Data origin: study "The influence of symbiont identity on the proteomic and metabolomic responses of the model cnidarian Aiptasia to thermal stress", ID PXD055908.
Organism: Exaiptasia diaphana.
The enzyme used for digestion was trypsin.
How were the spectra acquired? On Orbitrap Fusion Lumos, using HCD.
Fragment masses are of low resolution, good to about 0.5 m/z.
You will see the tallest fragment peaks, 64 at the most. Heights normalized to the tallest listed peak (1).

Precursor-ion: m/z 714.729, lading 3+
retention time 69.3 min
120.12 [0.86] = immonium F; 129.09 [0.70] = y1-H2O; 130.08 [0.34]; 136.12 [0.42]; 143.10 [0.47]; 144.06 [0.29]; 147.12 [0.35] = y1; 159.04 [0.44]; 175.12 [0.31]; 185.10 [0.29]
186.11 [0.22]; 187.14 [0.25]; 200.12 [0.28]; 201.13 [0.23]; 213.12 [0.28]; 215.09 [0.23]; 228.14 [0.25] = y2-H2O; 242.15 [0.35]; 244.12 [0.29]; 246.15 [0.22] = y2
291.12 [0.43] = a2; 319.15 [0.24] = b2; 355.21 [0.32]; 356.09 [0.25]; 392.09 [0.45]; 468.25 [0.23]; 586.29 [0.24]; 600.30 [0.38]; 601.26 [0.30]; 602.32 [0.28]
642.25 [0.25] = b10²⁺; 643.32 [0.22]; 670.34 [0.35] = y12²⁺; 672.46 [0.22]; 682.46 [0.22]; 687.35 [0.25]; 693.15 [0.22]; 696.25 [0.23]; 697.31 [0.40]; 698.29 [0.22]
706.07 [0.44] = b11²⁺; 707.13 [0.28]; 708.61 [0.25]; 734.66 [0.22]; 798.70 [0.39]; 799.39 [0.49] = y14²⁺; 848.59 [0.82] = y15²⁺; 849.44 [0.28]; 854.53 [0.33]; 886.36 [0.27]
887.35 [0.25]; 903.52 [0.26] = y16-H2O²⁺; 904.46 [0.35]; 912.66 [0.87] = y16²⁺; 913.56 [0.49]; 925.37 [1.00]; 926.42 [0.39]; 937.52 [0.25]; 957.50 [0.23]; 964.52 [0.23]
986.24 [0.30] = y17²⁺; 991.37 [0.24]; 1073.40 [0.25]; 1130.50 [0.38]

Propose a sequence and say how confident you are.
1. [Carbamidomethyl]-NFQVQERPLIQNLTSAVK | strong, 85%
2. something unlisted | very weak, 15%